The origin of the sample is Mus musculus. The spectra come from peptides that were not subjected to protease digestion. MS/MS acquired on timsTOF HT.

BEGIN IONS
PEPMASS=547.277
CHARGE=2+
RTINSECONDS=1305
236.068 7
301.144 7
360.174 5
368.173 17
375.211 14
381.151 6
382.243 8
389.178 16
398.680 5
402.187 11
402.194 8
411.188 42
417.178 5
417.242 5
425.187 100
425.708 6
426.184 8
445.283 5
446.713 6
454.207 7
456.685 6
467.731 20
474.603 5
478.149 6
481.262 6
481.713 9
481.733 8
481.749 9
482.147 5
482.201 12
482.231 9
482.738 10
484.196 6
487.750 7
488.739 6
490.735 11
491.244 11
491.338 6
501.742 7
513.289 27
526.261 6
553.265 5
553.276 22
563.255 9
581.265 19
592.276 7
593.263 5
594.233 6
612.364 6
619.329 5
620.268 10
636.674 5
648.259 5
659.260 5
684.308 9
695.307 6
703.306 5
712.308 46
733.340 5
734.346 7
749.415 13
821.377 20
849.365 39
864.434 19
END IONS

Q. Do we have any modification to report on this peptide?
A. No modification to report.

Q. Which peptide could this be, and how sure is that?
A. {"TQDHVMHLL": 0.99}

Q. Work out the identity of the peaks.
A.
382.24 → y3
513.29 → y4
612.36 → y5
749.42 → y6
375.21 → y6^2
864.43 → y7
482.20 → b4
581.27 → b5
712.31 → b6
849.37 → b7
425.19 → b7^2
481.73 → b8^2
487.75 → y8-H2O^2
563.26 → b5-H2O
454.21 → a4
553.28 → a5
821.38 → a7
368.17 → int(HVM)
381.15 → int(QDH)
481.26 → int(VMHL)